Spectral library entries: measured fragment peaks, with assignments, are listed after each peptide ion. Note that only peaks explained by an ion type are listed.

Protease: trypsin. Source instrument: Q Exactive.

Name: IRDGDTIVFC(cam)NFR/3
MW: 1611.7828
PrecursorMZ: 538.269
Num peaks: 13
120.081 83 imm. F
133.043 5 imm. C(cam)
175.119 14 y1
372.166 6 y5^2
436.232 16 y3
557.271 18 b5
596.258 43 y4
640.303 23 b6-H2O
658.317 76 b6
743.319 100 y5
771.401 67 b7
842.391 51 y6
870.481 13 b8
Certainty: confident, 99%

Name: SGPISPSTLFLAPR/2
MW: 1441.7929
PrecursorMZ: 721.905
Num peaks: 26
120.081 9 imm. F
155.082 3 internal GP
175.119 4 y1
183.150 31 internal PI-CO
211.145 8 internal PI
242.114 22 b3
272.172 6 y2
280.165 4 internal PIS-H2O
298.177 12 internal PIS
327.203 21 a4
343.209 7 y3
355.198 7 b4
414.235 8 a5
424.219 6 b5-H2O
442.229 11 b5
456.292 3 y4
501.294 5 y9^2
544.807 4 y10^2
603.365 7 y5
649.880 6 y12^2
716.442 3 y6
817.490 2 y7
904.522 5 y8
1001.581 100 y9
1088.613 58 y10
1201.693 8 y11
Certainty: confident, 99%

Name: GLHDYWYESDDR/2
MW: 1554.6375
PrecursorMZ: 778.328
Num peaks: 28
110.072 72 imm. H
143.118 10 a2
159.092 5 imm. W
175.119 30 y1
253.094 47 internal HD
290.142 56 y2
308.172 51 b3
416.157 9 internal HDY
423.199 51 b4
492.204 17 y4
558.267 16 a5
586.264 27 b5
603.242 3 y5-H2O
621.252 20 y5
684.275 5 y10-H2O^2
684.772 6 y10-H2O^2 13C
693.274 90 y10^2
744.351 10 a6
769.325 7 parent-H2O^2
772.344 18 b6
784.312 55 y6
935.409 7 b7
970.393 67 y7
1133.454 75 y8
1230.481 4 y9-H2O
1248.485 100 y9
1266.505 7 b10
1385.554 8 y10
Certainty: confident, 99%

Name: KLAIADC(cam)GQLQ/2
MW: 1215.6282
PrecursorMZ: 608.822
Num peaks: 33
86.097 47 imm. L/I
101.071 10 imm. Q
130.050 37 y1-NH3
133.043 3 imm. C(cam)
147.077 100 y1
185.129 2 internal LA
186.088 5 internal GQ
242.151 2 y2-H2O
242.186 3 b2
243.134 5 y2-NH3
260.161 41 y2
276.065 3 internal DC(cam)
313.224 6 b3
346.118 6 internal C(cam)GQ
347.100 3 internal ADC(cam)
370.209 2 y3-H2O
398.315 5 a4
426.308 18 b4
428.214 2 y4-NH3
461.145 5 internal DC(cam)GQ
469.350 3 a5
479.244 3 b9^2
497.346 9 b5
535.789 2 b10^2
605.272 2 y5
612.373 10 b6
772.405 7 b7
929.492 3 a9
940.466 4 b9-NH3
957.484 49 b9
1042.574 5 a10
1053.549 3 b10-NH3
1070.568 22 b10
Certainty: confident, 99%

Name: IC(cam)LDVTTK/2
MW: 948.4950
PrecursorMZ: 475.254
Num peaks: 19
72.081 7 imm. V
74.061 1 imm. T
84.081 2 imm. K-NH3
86.097 100 imm. L/I
129.103 7 y1-H2O
130.087 1 y1-NH3
133.043 4 imm. C(cam)
147.113 5 y1
230.150 1 y2-H2O
246.127 8 a2
248.161 5 y2
274.122 13 b2
349.209 8 y3
389.151 2 internal C(cam)LD
418.712 5 y7^2
448.277 7 y4
563.304 9 y5
676.387 26 y6
836.419 30 y7
Certainty: confident, 99%